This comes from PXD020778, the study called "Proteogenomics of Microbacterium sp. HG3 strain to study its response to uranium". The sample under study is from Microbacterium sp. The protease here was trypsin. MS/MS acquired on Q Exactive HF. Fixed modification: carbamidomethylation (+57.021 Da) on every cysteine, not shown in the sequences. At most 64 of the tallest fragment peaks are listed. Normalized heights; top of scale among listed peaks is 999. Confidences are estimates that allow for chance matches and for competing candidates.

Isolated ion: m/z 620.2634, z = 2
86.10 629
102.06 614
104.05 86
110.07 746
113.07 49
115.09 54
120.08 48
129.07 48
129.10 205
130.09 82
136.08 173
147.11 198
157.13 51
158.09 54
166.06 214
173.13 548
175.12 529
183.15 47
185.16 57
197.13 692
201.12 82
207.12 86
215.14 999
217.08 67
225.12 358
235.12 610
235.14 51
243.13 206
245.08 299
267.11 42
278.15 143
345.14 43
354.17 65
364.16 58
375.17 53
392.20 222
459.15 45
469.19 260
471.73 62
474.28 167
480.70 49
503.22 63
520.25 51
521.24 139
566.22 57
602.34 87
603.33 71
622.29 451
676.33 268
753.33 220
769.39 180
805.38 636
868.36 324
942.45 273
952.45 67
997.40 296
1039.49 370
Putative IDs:
#1 ELEDMTENMK (confidence 99%)
Modified residues: none | Molecular formula: C49H82N12O21S2 | Precursor mass error: -2.9 ppm | Intensity explained: 48% | Bond coverage: 8 of 9 | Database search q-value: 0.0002 | Order not fixed by the main ion series: E1-L2
Assignments: 147.11 is y1; 278.15 is y2; 392.20 is y3; 521.24 is y4; 622.29 is y5; 753.33 is y6; 868.36 is y7; 997.40 is y8; 243.13 is b2; 129.10 is y1-H2O; 130.09 is y1-NH3; 375.17 is y3-NH3; 503.22 is y4-H2O; 225.12 is b2-H2O; 354.17 is b3-H2O; 469.19 is b4-H2O; 102.06 is a1; 215.14 is a2; 217.08 is internal ED-CO; 245.08 is internal ED; 345.14 is internal TEN; 86.10 is immonium L/I; 104.05 is immonium M